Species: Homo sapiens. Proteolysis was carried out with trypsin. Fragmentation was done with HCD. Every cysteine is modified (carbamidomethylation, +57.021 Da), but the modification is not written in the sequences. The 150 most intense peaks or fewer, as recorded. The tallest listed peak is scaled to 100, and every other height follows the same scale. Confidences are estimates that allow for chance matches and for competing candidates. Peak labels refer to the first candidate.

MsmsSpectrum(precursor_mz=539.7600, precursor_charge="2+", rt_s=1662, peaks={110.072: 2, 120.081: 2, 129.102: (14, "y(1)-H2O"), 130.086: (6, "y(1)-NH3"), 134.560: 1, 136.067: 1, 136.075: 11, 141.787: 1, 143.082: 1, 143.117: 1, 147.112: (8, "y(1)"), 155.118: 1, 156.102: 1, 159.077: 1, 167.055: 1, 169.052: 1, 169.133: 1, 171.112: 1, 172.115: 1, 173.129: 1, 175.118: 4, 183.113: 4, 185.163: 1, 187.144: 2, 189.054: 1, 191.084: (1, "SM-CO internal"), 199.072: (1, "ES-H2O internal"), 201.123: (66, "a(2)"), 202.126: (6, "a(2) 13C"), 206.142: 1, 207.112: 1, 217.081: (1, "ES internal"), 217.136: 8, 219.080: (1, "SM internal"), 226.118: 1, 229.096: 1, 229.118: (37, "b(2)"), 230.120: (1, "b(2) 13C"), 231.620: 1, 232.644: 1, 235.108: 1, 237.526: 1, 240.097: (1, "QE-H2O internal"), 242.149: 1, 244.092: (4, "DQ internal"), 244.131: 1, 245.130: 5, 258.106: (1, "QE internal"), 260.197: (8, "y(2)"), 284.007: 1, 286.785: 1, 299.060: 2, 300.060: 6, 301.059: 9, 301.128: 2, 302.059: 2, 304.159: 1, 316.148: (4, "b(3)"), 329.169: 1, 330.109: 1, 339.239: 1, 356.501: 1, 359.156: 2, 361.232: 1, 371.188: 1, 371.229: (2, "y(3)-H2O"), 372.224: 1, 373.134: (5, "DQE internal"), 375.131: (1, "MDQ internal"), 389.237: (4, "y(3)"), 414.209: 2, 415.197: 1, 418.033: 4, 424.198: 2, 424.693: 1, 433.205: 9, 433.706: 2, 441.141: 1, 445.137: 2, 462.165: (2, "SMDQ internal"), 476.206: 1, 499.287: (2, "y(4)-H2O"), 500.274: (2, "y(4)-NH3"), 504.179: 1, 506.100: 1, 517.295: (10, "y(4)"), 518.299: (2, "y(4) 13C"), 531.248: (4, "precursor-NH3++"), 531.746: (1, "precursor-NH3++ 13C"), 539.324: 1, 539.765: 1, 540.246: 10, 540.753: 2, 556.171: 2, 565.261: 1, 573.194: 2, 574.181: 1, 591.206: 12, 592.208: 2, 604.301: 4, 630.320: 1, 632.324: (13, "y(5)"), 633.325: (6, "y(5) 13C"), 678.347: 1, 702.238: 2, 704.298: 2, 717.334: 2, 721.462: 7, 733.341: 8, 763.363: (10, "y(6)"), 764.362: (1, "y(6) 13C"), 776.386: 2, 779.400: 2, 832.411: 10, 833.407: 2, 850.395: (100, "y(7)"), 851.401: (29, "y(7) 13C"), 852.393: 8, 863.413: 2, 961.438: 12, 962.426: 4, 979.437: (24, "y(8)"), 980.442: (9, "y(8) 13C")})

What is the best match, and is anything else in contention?
VESMDQEIK, 99%

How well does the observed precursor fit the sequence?
Using the theoretical m/z of 539.7579, one obtains an error of +3.9 ppm.

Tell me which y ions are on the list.
y1, y2, y3, y4, y5, y6, y7 and y8.

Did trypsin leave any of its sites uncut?
No missed sites.